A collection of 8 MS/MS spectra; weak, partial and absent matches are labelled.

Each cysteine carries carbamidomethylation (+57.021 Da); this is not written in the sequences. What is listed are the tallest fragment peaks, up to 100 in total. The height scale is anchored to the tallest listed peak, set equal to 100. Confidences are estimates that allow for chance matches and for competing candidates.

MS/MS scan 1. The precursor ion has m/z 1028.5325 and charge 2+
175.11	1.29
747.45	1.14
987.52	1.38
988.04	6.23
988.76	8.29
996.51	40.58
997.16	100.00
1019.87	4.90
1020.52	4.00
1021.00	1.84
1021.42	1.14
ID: SLYNLRGNKSISM(+15.99)SVAGSR, possible, 60%
Identified fragments: 1020.52 precursor-NH3^2, 175.11 y1, 747.45 b6

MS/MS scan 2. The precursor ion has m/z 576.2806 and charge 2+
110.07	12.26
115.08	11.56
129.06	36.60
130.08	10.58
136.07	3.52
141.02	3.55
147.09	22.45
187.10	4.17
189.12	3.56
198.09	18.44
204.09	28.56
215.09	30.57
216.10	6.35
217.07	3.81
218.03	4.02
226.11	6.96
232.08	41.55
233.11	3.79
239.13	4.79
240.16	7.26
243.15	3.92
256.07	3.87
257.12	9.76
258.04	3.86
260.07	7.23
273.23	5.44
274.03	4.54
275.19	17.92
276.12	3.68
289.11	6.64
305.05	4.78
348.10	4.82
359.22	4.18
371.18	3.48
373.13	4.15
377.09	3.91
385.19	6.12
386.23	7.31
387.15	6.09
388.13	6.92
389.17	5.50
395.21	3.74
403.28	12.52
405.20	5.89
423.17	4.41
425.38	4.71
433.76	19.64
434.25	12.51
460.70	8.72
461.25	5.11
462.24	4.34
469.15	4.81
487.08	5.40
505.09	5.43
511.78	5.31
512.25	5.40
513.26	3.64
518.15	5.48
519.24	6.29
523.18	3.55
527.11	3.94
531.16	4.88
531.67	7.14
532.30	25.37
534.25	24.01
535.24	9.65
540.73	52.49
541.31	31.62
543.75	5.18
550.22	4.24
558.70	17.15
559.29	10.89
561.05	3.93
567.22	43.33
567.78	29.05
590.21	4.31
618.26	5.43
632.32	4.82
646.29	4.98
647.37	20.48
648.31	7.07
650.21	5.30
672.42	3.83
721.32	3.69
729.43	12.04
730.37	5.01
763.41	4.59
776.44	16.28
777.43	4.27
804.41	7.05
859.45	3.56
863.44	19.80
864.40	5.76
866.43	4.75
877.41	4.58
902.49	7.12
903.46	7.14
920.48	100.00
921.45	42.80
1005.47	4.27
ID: ACGSEIMQKK, confident, 99%
Modified residues: only the fixed ones; Calculated monoisotopic mass: 1150.5475 Da
Identified fragments: 920.48 y8, 540.73 y9^2, 567.22 precursor-H2O^2, 921.45 y8 13C, 232.08 b2, 129.06 y1-H2O, 204.09 a2, 534.25 y4, 147.09 y1, 647.37 y5, 863.44 y7, 275.19 y2, 776.44 y6, 403.28 y3, 257.12 y2-H2O, 535.24 y4 13C, 460.70 y8^2, 386.23 y3-NH3, 903.46 y8-NH3, 902.49 y8-H2O, 648.31 y5 13C, 289.11 b3, 864.40 y7 13C, 505.09 b5, 618.26 b6, 487.08 b5-H2O, 348.10 a4, 877.41 b8, 777.43 y6 13C, 1005.47 b9, 721.32 a7

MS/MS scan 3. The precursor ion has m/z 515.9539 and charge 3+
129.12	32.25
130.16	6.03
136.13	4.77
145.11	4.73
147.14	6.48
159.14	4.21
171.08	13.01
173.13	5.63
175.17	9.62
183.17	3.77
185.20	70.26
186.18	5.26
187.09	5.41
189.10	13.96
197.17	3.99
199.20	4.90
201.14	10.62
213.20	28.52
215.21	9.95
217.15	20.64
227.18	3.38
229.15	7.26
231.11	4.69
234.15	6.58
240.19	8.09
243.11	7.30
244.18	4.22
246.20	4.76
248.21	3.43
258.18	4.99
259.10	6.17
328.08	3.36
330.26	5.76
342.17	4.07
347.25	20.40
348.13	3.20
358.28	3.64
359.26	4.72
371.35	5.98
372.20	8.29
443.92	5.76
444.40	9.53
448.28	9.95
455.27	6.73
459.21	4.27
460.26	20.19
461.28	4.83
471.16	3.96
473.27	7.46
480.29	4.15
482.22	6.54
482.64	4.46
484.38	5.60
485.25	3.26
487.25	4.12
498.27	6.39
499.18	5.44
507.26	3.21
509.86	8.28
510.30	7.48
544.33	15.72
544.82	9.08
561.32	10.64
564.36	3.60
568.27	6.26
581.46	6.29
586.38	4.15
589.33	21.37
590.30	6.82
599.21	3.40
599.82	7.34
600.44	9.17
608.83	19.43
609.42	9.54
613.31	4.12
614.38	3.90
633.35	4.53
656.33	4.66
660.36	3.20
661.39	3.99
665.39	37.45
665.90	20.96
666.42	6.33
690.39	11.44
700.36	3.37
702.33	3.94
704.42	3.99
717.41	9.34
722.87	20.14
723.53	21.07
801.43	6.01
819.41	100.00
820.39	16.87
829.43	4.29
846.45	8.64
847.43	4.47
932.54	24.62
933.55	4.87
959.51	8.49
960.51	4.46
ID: TDLEKLEKEITAR, confident, 99%
Modified residues: none; Calculated monoisotopic mass: 1544.8410 Da
Identified fragments: 665.39 y11^2, 589.33 y5, 217.15 b2, 347.25 y3, 460.26 y4, 722.87 y12^2, 608.83 y10^2, 189.10 a2, 175.17 y1, 717.41 y6, 544.82 y9^2, 846.45 y7, 959.51 y8, 240.19 y6^3, 590.30 y5 13C, 461.28 y4 13C, 246.20 y2, 359.26 y6^2, 847.43 y7 13C, 960.51 y8 13C, 829.43 b7, 459.21 b4, 480.29 y8^2

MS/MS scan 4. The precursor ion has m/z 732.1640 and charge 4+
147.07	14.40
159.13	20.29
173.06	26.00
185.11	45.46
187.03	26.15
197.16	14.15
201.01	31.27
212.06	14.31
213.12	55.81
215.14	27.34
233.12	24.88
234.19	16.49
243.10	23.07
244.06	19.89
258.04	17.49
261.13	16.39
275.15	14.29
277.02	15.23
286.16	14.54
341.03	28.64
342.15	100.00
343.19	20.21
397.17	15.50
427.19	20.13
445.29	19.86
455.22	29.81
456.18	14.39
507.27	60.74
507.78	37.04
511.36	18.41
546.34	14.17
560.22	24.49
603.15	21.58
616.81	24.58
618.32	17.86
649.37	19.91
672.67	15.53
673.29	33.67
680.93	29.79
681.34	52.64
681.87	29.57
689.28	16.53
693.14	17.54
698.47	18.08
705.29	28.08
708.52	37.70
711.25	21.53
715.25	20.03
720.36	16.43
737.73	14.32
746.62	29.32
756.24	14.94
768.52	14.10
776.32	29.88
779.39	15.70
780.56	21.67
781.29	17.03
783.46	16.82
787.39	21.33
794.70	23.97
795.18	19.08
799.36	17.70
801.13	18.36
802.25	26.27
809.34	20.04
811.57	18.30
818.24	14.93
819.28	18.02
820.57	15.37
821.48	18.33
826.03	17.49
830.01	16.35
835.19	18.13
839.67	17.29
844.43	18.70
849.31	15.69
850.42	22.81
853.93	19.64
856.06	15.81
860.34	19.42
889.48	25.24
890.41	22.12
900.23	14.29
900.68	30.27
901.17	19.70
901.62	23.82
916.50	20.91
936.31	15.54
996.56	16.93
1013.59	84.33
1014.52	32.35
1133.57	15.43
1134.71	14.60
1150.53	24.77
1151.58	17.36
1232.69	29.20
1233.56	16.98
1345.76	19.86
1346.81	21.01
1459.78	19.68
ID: VLEIPYKGKDLSMIVLLPNEIDGLQK, confident, 99%
Modified residues: none; Calculated monoisotopic mass: 2924.6297 Da
Identified fragments: 342.15 b3, 1013.59 y9 or y18^2, 507.27 y9^2, 213.12 b2, 185.11 a2, 673.29 y6, 900.68 b16^2, 455.22 b4, 802.25 y7, 560.22 y5, 794.70 b14^2, 916.50 y8, 427.19 y4-H2O or a4, 715.25 b6, 445.29 y4, 147.07 y1, 737.73 b13^2 or y20^3, 275.15 y2

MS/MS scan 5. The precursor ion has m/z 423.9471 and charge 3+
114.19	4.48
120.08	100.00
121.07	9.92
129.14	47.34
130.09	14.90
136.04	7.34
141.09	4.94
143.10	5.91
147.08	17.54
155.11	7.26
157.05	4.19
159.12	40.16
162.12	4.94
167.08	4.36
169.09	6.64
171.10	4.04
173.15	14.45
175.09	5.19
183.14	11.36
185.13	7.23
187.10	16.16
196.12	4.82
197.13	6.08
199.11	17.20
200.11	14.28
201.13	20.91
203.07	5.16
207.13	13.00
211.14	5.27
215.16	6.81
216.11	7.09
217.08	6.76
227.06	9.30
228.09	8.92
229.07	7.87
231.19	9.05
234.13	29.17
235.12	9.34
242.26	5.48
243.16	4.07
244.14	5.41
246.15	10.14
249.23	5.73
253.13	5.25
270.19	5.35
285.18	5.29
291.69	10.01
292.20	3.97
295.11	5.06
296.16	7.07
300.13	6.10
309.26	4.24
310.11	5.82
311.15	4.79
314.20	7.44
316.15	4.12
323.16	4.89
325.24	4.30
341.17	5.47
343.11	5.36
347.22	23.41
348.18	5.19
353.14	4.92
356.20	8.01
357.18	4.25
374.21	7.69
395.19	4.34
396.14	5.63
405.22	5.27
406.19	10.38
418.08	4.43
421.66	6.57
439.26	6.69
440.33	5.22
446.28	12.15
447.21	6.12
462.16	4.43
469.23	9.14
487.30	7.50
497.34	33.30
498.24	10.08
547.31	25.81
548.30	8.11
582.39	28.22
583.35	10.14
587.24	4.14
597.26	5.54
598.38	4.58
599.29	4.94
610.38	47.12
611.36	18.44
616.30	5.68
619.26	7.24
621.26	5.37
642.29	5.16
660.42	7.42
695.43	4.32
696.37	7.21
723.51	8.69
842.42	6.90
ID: IRAVGLLTVISK, confident, 99%
Modified residues: none; Calculated monoisotopic mass: 1268.8180 Da
Identified fragments: 129.14 y1-H2O, 610.38 b6, 497.34 b5, 234.13 y2, 547.31 y5, 347.22 y3, 611.36 b6 13C, 147.08 y1, 446.28 y4, 498.24 b5 13C, 723.51 b7, 548.30 y5 13C, 660.42 y6, 216.11 y2-H2O, 341.17 b3, 270.19 b2, 323.16 b3-H2O

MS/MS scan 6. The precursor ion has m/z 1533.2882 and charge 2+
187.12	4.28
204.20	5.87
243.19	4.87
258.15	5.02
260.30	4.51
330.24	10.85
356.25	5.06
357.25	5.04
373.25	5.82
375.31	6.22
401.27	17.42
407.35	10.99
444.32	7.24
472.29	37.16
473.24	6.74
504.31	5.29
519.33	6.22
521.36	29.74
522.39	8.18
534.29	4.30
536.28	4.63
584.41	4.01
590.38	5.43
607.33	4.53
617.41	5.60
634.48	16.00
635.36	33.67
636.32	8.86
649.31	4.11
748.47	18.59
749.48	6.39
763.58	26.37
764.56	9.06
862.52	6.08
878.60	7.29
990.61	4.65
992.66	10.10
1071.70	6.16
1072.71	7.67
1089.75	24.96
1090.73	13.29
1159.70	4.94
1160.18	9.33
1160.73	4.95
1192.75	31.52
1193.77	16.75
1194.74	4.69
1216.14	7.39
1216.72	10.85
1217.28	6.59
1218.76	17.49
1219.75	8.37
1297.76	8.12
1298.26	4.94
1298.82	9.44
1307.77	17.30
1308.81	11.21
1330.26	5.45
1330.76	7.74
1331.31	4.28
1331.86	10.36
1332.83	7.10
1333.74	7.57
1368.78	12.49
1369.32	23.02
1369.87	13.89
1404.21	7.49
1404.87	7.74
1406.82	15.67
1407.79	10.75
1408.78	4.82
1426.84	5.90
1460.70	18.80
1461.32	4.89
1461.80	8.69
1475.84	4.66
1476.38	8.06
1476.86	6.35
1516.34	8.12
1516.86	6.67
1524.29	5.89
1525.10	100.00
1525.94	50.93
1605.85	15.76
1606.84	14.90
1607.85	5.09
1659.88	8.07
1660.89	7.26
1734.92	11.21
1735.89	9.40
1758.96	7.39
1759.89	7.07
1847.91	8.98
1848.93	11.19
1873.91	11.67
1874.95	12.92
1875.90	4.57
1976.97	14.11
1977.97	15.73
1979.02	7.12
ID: DVDAAYLNKVELEAKVDSLNDEINFLK, confident, 99%
Modified residues: none; Calculated monoisotopic mass: 3064.5605 Da
Identified fragments: 472.29 b5, 635.36 b6, 1192.75 y10, 521.36 y4, 763.58 y6, 1089.75 b10, 748.47 b7, 1218.76 b11, 401.27 b4, 1307.77 y11, 1193.77 y10 13C, 634.48 y5, 1605.85 y14, 1977.97 y17 13C, 1406.82 y12, 1606.84 y14 13C, 1976.97 y17, 1090.73 b10 13C, 1874.95 b17 13C, 1368.78 y24^2, 1873.91 b17, 1734.92 y15, 1308.81 y11 13C, 407.35 y3, 330.24 b3, 1407.79 y12 13C, 1331.86 b12, 992.66 y8, 1735.89 y15 13C, 764.56 y6 13C, 636.32 b6 13C, 1219.75 b11 13C, 522.39 y4 13C, 1297.76 y22^2, 1659.88 b15, 1072.71 b10-NH3, 1758.96 b16, 878.60 y7, 1660.89 b15 13C, 444.32 a5, 1332.83 b12 13C, 1759.89 b16 13C, 473.24 b5 13C, 1516.86 y13-H2O, 749.48 b7 13C, 1071.70 b10-H2O, 862.52 b8, 1524.29 precursor-H2O^2, 373.25 a4, 1330.26 b24^2, 504.31 y4-NH3, 1159.70 y20^2, 243.19 y2-NH3, 1475.84 y26^2, 990.61 b9, 607.33 a6, 260.30 y2, 187.12 a2

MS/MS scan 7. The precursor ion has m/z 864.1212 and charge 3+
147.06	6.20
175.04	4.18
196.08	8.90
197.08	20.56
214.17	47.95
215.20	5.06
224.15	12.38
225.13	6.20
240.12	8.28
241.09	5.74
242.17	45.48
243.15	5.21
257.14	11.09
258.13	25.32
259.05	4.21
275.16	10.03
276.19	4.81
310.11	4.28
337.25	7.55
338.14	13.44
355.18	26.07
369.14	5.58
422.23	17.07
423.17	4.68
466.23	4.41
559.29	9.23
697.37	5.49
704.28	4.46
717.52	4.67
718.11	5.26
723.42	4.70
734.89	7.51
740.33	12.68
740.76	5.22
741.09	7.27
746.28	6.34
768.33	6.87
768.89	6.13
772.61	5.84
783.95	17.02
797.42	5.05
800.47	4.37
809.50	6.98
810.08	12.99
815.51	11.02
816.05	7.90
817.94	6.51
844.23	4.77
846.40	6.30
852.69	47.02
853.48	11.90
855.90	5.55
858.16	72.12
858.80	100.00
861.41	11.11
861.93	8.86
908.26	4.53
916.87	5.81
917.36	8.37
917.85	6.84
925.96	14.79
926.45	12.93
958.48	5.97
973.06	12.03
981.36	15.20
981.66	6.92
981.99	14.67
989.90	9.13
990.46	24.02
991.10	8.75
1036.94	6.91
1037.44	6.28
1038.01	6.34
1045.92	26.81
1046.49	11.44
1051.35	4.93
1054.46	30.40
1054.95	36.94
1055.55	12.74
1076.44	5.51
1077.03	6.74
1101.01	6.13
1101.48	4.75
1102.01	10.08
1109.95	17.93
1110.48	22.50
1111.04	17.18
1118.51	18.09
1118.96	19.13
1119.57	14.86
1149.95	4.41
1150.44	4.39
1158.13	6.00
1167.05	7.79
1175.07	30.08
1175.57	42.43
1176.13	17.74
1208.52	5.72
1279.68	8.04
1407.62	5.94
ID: QLLQEQESVKQAHLRNEHFQK, confident, 99%
Modified residues: none; Calculated monoisotopic mass: 2589.3412 Da
Identified fragments: 858.16 precursor-H2O^3, 214.17 a2, 852.69 y14-H2O^2, 242.17 b2, 1175.57 y19^2, 1054.95 y17^2, 355.18 b3, 258.13 y2-NH3, 990.46 y16^2, 1118.96 y18^2, 422.23 y3, 783.95 y19^3, 925.96 y15^2, 338.14 b3-NH3, 740.33 b6, 224.15 b2-H2O, 861.41 y14^2, 257.14 y2-H2O, 815.51 b20^3 or y20-H2O^3, 275.16 y2, 559.29 y4, 1279.68 y10, 337.25 b3-H2O, 768.33 y12^2, 817.94 y13^2, 1037.44 b9-H2O, 147.06 y1, 958.48 y7, 1407.62 y11, 1208.52 y9, 723.42 b6-NH3, 423.17 y3 13C, 704.28 y11^2, 466.23 b4-NH3

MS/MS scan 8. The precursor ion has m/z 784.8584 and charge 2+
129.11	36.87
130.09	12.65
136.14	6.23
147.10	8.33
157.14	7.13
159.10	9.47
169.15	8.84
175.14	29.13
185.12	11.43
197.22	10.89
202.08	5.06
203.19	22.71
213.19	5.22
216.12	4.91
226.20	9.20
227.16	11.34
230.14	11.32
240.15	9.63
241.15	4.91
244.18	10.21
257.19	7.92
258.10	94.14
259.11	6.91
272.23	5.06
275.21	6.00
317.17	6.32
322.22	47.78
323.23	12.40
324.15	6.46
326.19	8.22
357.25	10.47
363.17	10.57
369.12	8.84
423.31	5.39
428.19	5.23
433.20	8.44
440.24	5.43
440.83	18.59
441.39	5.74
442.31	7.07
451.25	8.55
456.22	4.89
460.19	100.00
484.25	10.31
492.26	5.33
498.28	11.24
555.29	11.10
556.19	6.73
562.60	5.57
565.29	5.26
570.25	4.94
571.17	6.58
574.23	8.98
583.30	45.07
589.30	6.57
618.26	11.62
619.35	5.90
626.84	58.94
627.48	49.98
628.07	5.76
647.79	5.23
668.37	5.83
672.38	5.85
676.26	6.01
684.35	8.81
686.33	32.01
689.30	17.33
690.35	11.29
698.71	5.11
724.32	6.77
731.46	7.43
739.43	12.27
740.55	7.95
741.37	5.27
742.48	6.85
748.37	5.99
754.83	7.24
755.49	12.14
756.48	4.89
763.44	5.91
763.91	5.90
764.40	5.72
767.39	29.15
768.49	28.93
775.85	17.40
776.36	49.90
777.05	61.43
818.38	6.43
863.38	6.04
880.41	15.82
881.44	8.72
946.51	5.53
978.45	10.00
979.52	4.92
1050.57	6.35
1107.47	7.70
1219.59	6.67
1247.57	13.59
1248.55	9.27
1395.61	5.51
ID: SNDKEDLCREFR, confident, 99%
Modified residues: only the fixed ones; Calculated monoisotopic mass: 1567.7049 Da
Identified fragments: 626.84 y9^2, 322.22 y2, 767.39 y5, 175.14 y1, 440.83 y6^2, 775.85 precursor-H2O^2, 689.30 b6, 880.41 y6, 1247.57 b10, 185.12 b2-NH3, 498.28 y7^2, 978.45 y7-NH3, 1248.55 b10 13C, 574.23 b5, 684.35 y10^2, 881.44 y6 13C, 451.25 y3, 433.20 y3-H2O, 1107.47 y8-NH3, 157.14 y1-H2O, 1219.59 a10, 589.30 y4-H2O, 317.17 b3, 863.38 y6-NH3, 672.38 b6-NH3, 428.19 b4-NH3, 202.08 b2, 979.52 y7-NH3 13C

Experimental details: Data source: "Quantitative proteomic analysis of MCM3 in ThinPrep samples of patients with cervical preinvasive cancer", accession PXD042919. Sample organism: Homo sapiens. Pilot clinical proteomics study testing whether proteins measured in residual ThinPrep cervical cytology samples (notably MCM3 and EVPL) can discriminate women with no lesion (NILM), ASC-US and low-grade lesion or worse (≥LSIL). These runs are the label-free DDA shotgun analyses of individual patient ThinPrep samples, measured in monthly batches on two Orbitrap instruments; targeted PRM was used for quantification. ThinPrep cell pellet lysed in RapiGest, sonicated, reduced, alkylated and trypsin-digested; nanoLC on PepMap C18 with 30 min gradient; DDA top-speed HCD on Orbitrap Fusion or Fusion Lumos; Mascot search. The sample was digested using trypsin. Fragments were measured at unit resolution, so match them within 0.5 m/z.